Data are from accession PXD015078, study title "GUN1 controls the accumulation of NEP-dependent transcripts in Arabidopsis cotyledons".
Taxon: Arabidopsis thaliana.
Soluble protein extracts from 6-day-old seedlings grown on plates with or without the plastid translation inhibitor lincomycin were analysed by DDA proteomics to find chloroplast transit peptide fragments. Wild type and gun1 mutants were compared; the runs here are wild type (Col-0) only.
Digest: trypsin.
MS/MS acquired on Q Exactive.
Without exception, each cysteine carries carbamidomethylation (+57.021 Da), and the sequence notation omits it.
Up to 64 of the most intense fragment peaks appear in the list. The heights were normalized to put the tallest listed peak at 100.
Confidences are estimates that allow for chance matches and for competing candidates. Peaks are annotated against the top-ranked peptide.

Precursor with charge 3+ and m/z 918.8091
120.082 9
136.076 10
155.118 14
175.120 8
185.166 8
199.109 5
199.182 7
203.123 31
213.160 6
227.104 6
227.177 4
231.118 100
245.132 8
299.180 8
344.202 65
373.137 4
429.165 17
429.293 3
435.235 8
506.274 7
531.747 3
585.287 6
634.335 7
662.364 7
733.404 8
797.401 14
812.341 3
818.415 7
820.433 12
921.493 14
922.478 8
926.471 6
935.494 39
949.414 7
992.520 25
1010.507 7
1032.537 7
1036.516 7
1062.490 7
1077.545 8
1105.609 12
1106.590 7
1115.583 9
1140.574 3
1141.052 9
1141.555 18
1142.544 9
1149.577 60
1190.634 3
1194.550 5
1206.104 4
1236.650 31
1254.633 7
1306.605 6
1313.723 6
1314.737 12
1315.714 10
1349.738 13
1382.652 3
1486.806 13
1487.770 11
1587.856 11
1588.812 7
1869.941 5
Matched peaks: y1 175.120; y3 435.235; y4 506.274; y6 662.364; y8 820.433; y9 921.493; y10 992.520; y11 1105.609; y12 1236.650; y13 1349.738; y14 1486.806; y15 1587.856; y18 1869.941; y18²⁺ 935.494; y20²⁺ 1036.516; y22²⁺ 1149.577; y23²⁺ 1206.104; b2 231.118; b3 344.202; y4-NH3²⁺ 245.132; y18-H2O²⁺ 926.471; y22-H2O²⁺ 1140.574; y22-NH3²⁺ 1141.052; a2 203.123; PE-CO internal 199.109; LL-CO internal 199.182; PE internal 227.104; LL internal 227.177; PESD internal 429.165; PNATHI internal 634.335; imm. Y 136.076; y22-NH3²⁺ M+1 1141.555
Proposed peptide: VMLLPESDPNATHIMIATGTGVAPYR (prob. 99%)
Mods: none; Molecular formula: C121H196N32O37S2; Intensity explained: 71%; Bonds covered: 17 of 25; Order taken from the database: V1-M2, P5-E6, S7-D8, P9-A11, G19-T20, G21-V22, P24-Y25